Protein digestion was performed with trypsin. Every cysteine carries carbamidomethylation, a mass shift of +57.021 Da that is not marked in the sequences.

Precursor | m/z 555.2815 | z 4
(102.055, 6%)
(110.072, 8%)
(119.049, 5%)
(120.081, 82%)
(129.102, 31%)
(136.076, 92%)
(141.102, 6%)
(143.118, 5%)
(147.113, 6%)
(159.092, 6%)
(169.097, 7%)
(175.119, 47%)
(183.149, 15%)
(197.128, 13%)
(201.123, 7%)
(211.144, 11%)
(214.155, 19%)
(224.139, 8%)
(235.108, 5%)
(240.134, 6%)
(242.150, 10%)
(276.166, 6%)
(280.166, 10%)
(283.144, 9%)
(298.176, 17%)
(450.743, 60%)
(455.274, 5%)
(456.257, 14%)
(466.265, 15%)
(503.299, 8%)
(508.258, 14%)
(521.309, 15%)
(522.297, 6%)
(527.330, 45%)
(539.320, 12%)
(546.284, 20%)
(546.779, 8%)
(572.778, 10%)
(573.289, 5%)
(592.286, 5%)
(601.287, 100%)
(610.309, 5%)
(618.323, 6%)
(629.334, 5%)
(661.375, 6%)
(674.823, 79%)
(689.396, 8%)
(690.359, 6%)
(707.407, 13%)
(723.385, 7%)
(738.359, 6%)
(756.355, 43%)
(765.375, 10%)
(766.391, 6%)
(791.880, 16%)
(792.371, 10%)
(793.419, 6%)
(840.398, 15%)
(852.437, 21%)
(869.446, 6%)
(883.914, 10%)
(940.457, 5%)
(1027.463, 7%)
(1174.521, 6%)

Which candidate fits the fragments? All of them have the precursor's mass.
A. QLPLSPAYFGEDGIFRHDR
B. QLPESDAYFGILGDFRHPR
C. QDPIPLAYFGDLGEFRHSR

A, QLPLSPAYFGEDGIFRHDR.

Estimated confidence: 0.99
Peak annotations:
m/z 102.055: immonium E
m/z 110.072: immonium H
m/z 120.081: immonium F
m/z 136.076: immonium Y
m/z 141.102: internal PA-CO
m/z 169.097: internal PA
m/z 175.119: y1+
m/z 183.149: internal LP-CO
m/z 201.123: internal LS
m/z 211.144: internal LP
m/z 214.155: a2+
m/z 224.139: b2-H2O+
m/z 235.108: internal AY
m/z 242.150: b2+
m/z 280.166: internal PLS-H2O
m/z 298.176: internal PLS
m/z 450.743: y7++
m/z 466.265: internal PLSPA
m/z 508.258: y8++
m/z 521.309: b5-H2O+
m/z 522.297: b5-NH3+
m/z 539.320: b5+
m/z 572.778: y9++
m/z 592.286: y10-H2O++
m/z 601.287: y10++
m/z 674.823: y11++
m/z 689.396: b7-H2O+
m/z 707.407: b7+
m/z 756.355: y12++
m/z 791.880: y13++
m/z 840.398: y14++
m/z 883.914: y15++
m/z 940.457: y16++